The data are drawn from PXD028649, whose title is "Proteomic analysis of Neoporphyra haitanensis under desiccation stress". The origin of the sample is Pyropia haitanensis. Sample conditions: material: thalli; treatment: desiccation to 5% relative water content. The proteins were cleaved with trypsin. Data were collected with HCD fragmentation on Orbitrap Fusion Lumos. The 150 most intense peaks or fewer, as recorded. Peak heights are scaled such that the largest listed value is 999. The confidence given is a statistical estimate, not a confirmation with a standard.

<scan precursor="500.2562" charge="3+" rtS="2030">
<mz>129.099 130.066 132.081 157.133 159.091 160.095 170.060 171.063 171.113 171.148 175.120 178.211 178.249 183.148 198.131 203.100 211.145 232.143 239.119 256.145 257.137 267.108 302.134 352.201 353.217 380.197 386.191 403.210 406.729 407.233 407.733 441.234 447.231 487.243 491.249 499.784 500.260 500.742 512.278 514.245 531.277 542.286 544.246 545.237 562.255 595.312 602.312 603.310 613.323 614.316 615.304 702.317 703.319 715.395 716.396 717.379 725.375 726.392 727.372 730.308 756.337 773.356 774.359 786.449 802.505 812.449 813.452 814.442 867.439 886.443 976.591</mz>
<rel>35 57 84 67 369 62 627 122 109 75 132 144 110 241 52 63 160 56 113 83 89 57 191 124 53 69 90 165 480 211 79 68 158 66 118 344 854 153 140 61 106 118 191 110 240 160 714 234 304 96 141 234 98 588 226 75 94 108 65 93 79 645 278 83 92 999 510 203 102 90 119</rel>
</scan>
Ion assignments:
175.120 y1 +R
232.143 y2 +G
447.231 y4 +SQ
562.255 y5 +D
702.317 y7 +S[Dehydrated]A
773.356 y8 +A
886.443 y9 +I
542.286 b5
613.323 b6 +A
726.392 b7 +I
544.246 y5-H2O
545.237 y5-NH3
756.337 y8-NH3
595.312 b6-H2O
171.113 a2
500.260 p³⁺
302.134 internal TEA
441.234 internal PITE
703.319 y7 isotope
774.359 y8 isotope
Matches: {"TPITEAIAS[Dehydrated]ADSQGR": "65%", "TPITEAIASAD[Dehydrated]SQGR": "25%"}
The site of the modification is ambiguous.
Measured neutral mass: 1497.747 Da